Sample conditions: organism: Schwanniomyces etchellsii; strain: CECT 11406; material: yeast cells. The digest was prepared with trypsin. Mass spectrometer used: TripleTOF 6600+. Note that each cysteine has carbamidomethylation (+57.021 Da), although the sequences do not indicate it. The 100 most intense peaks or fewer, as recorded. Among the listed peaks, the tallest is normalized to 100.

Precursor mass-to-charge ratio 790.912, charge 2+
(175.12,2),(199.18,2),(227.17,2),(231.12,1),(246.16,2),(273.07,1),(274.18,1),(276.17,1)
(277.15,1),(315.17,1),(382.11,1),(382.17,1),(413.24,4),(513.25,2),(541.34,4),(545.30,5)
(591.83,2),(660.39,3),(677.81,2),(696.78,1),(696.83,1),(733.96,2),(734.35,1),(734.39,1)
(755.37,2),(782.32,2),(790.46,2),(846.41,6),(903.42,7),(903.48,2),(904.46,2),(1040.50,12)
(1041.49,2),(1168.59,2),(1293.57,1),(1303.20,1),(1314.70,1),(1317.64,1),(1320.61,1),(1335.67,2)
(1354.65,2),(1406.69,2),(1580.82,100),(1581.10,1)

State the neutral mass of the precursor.
Mass (neutral) 1579.809 Da, computed as (m/z − 1.00728) × 2.

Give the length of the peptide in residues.
Residues: 14.

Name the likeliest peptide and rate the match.
ILADKHGWDVAEAR
Match confidence: 99%
Other contenders: none found

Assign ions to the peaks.
175.12 [y1] | 227.17 [b2] | 246.16 [y2] | 315.17 [internal ADK] | 413.24 [b4] | 541.34 [b5] | 545.30 [y5] | 660.39 [b6-H2O] | 846.41 [y7] | 903.42 [y8] | 903.48 [b8-H2O] | 904.46 [b8-NH3] | 1040.50 [y9] | 1168.59 [y10] | 1317.64 [b12-H2O] | 1335.67 [b12] | 1354.65 [y12] | 1406.69 [b13] | 1580.82 [precursor]

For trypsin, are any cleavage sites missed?
Missed after K5; count 1.

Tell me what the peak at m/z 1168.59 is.
The signal at m/z 1168.59 corresponds to y10, namely the last 10 residues (KHGWDVAEAR), charge 1+.

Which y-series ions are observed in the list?
y1, y2, y5, y7, y8, y9, y10 and y12.

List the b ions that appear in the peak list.
b2, b4, b5, b12 and b13.